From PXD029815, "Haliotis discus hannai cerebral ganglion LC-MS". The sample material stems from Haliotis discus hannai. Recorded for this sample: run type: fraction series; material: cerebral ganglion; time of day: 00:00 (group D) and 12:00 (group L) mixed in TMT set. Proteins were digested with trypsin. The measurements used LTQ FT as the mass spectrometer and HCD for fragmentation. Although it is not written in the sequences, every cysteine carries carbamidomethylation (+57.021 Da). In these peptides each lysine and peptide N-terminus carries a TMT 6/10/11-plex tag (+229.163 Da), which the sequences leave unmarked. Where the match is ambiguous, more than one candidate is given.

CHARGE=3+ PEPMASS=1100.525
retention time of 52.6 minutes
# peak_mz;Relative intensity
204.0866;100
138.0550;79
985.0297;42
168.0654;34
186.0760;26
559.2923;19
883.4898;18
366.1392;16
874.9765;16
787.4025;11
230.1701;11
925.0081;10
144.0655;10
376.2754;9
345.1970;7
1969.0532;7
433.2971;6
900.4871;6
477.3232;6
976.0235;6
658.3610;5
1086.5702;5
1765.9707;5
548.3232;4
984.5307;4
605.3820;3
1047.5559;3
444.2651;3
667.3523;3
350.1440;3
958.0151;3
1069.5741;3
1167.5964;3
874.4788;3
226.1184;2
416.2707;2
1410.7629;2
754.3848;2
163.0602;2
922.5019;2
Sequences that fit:
* DVDVELFNQTK carrying about 1534 Da of N-glycan of unsettled composition - very likely
Fragment annotation:
204.0866 → oxonium HexNAc
138.0550 → oxonium HexNAc fragment
985.0297 → Y1(2+)
168.0654 → oxonium HexNAc-2H2O
186.0760 → oxonium HexNAc-H2O
559.2923 → b3
883.4898 → Y0(2+)
366.1392 → oxonium HexHexNAc
787.4025 → b5
230.1701 → whole tag
144.0655 → oxonium HexNAc fragment
376.2754 → y1
345.1970 → b1
1969.0532 → Y1
900.4871 → b6
477.3232 → y2
658.3610 → b4
1086.5702 → Y2(2+)
1765.9707 → Y0
605.3820 → y3
1047.5559 → b7
444.2651 → b2
1167.5964 → Y3(2+)
416.2707 → a2